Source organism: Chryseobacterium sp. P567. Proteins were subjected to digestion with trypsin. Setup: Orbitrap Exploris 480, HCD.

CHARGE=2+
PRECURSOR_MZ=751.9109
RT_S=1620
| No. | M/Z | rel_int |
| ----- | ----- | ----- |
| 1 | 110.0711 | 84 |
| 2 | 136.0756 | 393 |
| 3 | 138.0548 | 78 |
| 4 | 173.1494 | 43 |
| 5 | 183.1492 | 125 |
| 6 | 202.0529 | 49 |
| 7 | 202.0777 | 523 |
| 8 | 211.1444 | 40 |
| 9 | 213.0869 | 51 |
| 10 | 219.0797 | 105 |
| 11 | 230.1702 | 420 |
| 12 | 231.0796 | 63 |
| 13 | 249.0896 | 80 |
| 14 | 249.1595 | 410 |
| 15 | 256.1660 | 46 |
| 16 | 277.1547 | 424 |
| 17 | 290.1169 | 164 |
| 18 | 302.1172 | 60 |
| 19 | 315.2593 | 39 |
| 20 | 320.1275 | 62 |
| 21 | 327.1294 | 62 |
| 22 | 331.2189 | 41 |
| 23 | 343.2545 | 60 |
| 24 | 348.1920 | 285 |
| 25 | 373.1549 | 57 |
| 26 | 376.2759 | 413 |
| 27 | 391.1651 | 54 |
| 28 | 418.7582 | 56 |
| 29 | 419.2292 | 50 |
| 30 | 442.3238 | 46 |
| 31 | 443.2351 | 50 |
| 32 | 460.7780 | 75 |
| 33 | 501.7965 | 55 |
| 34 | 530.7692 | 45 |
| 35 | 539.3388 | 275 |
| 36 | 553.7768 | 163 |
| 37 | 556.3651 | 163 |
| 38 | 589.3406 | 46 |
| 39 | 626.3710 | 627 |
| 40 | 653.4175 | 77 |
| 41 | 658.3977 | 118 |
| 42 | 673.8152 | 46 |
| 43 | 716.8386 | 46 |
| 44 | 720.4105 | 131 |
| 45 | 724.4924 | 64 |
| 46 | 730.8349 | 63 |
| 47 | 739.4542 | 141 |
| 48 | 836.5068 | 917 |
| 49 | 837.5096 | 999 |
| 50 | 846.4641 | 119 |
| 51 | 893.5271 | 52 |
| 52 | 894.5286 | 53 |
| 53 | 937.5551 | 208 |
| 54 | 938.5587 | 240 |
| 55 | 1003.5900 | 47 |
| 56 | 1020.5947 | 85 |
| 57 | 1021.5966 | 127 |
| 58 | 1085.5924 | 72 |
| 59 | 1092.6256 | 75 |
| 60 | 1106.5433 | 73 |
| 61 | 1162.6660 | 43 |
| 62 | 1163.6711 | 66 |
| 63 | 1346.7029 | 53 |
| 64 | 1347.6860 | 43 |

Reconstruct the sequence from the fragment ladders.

The neutral mass calculated from the precursor m/z 751.9109 and charge 2+ is 1501.807 Da.

We read the y series from the C-terminus, starting from water plus a proton (19.018):
y1 376.2759: +357.2581 = K(+229.16)
y2 539.3388: +163.0629 = Y
y3 626.3710: +87.0322 = S
y4 739.4542: +113.0832 = L/I
y5 836.5068: +97.0526 = P
y6 937.5551: +101.0483 = T
MH+ minus the last y ion: 565.26 = residues left unassigned

b-ion ladder, read starting at the N-terminus, from a single proton (1.007):
b2 277.1547: +276.1474 = a gap that could be L/I + Y
b3 348.1920: +71.0373 = A
b4 419.2292: +71.0372 = A

Given the precursor mass, the b ion at 419.2292 and the y ion at 937.5551 break bonds that are 147.04 apart: M(+15.99)

Result: <276.1474>AAM[+15.9949]TPLSYK[+229.1629], incomplete where a mass is shown. I and L are not distinguished.

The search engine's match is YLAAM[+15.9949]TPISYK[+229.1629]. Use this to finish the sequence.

Gap 276.1474 -> YL (276.147)
Total: 1501.805 Da calculated, 1501.807 Da from the precursor.

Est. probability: 99%
Ion assignments: immonium Y 136.08 | internal PI-CO 183.15 | internal PI 211.14 | internal AM[+15.9949] 219.08 | intact tag 230.17 | internal M[+15.9949]T-H2O 231.08 | internal M[+15.9949]T 249.09 | a2 249.16 | internal LAA 256.17 | b2 277.15 | internal AAM[+15.9949] 290.12 | internal AM[+15.9949]T-H2O 302.12 | internal AM[+15.9949]T 320.13 | b3 348.19 | y1 376.28 | internal AAM[+15.9949]T 391.17 | y5++ 418.76 | b4 419.23 | y2 539.34 | y3 626.37 | y4 739.45 | y5 836.51 | y6 937.56 | y6 isotope 938.56 | y7-CH4SO 1020.59 | y9-CH4SO 1162.67